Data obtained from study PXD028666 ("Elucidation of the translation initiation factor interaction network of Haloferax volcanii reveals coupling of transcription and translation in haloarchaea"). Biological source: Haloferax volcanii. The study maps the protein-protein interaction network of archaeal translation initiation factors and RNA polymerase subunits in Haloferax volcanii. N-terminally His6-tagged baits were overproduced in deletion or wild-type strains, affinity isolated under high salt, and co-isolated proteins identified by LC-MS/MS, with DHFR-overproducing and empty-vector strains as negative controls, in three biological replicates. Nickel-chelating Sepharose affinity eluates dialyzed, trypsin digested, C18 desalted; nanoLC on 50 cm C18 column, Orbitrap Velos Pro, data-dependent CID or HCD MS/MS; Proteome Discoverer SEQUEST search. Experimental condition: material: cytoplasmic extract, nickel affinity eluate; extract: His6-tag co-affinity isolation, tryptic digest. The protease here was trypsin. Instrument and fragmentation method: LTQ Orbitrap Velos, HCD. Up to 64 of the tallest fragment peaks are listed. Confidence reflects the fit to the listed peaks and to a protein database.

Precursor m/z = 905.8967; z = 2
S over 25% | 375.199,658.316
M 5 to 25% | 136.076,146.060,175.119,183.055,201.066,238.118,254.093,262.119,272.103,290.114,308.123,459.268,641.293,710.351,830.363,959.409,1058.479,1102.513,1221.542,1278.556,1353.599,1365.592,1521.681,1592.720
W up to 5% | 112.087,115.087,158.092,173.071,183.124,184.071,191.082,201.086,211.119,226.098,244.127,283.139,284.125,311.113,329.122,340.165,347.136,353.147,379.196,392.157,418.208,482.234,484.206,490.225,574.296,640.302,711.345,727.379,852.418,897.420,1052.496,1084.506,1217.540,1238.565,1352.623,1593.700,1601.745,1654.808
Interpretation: W(+31.99)AGVSGYVEGDPADAER
Confidence in the match: strong, 90%
Monoisotopic mass: 1809.7806 Da; Intensity explained: 64%; Bonds covered: 13 of 16; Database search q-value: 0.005; Precursor neutral mass: 1809.779 Da; Order not fixed by the main ion series: G10-D11, P12-A13, A15-E16
Peak labels: y1 +R (175.119) | y3 +AE (375.199) | y4 +D (490.225) | y6 +PA (658.316) | y8 +GD (830.363) | y9 +E (959.409) | y10 +V (1058.479) | y11 +Y (1221.542) | y12 +G (1278.556) | y13 +S (1365.592) | y15 +GV (1521.681) | y16 +A (1592.720) | b2 +W(+31.99)A (290.114) | b3 +G (347.136) | y1-NH3 (158.092) | y6-H2O (640.302) | y6-NH3 (641.293) | b2-H2O (272.103) | b3-H2O (329.122) | a1 (191.082) | a2 (262.119) | internal AE (201.086) | internal GVS (244.127) | internal DPA (284.125) | internal SGY (308.123) | internal PADAE (484.206) | imm(R-NH3) (112.087) | imm(Y) (136.076)